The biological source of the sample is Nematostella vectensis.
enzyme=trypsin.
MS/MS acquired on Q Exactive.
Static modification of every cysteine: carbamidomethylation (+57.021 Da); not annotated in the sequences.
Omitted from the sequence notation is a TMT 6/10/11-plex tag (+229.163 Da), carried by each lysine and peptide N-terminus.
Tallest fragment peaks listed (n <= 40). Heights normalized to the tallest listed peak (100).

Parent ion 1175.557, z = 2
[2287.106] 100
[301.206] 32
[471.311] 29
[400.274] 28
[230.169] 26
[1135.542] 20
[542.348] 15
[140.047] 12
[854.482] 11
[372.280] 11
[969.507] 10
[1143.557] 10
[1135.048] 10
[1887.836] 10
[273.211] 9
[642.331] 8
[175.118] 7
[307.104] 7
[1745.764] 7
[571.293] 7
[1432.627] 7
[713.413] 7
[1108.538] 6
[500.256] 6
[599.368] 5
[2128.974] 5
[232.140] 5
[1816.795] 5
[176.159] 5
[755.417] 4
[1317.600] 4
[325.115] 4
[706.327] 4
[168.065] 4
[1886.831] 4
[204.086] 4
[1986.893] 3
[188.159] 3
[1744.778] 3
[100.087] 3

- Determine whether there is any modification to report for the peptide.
  Yes, namely oxidation on M19.

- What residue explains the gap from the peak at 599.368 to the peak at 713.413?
  The spacing comes out at 114.045. That corresponds to asparagine (N), residue mass 114.043.

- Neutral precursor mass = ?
  The calculation (m/z − 1.00728) × 2 returns 2349.099 Da.

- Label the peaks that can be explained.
  y1 +R 175.118 | y2 +G 232.140 | y7 706.327 | b1 +A 301.206 | b2 +V 400.274 | b3 +A 471.311 | b4 +A 542.348 | b5 +G 599.368 | b6 +N 713.413 | b11 1317.600 | b12 +D 1432.627 | y5-CH4SO 500.256 | y6-CH4SO 571.293 | y7-CH4SO 642.331 | y8-CH4SO 755.417 | y9-CH4SO 854.482 | y10-CH4SO 969.507 | y19-CH4SO 1886.831 | a1 273.211 | a2 372.280 | precursor-CH4SO++ 1143.557 | cleaved tag 230.169

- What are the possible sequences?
  - AVAAGNSCNQDDVIAAANM(+15.99)GR (very high)

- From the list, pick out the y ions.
  y1, y2 and y7.

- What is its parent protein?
  Talin (NEMVEDRAFT_v1g159935, A7RL15), residues 2209 to 2229.

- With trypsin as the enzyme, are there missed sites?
  Zero.

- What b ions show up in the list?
  b1, b2, b3, b4, b5, b6, b11 and b12.